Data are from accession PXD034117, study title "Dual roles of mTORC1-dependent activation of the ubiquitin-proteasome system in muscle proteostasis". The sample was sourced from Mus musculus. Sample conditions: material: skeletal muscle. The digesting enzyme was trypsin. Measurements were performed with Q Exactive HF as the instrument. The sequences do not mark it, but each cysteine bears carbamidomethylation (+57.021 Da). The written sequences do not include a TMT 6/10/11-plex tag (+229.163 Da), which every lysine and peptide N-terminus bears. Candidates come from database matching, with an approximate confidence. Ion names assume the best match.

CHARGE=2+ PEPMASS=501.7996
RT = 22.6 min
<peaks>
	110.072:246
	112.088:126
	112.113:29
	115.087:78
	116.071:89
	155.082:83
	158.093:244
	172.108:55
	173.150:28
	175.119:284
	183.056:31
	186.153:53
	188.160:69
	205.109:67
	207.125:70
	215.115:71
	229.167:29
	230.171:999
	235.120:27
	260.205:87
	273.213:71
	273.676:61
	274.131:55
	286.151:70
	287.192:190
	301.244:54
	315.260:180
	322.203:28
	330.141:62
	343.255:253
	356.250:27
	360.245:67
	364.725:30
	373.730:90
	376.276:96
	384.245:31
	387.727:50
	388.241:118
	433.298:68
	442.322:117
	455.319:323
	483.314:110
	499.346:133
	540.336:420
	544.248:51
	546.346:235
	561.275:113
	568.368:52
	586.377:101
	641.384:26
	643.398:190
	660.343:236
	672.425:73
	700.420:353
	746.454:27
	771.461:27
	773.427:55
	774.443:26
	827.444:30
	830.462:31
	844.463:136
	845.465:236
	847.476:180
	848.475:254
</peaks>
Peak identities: y1 +R (175.119), y6 (561.275), y7 +V (660.343), b1 +I (343.255), b2 +V (442.322), b3 +G (499.346), b4 +S (586.377), b5 +N (700.420), b6 +A (771.461), y1-NH3 (158.093), y2-NH3 (215.115), y3-NH3 (286.151), y6-NH3 (544.248), b4-H2O (568.368), a1 (315.260), a5 (672.425), internal-GSNA (330.141), R-NH3 immonium (112.088), intact tag (230.171)
Plausible peptides:
  IVGSNAGR	very strong, 99%
Mods: only the fixed ones; Error: +2.6 ppm; Cleavages seen: 7 of 7; Protein: Glycerol-3-phosphate dehydrogenase [NAD(+)], cytoplasmic (Gpd1, P13707); Organism: Mus musculus; Precursor neutral mass: 1001.585 Da; Stretches of unproven order: none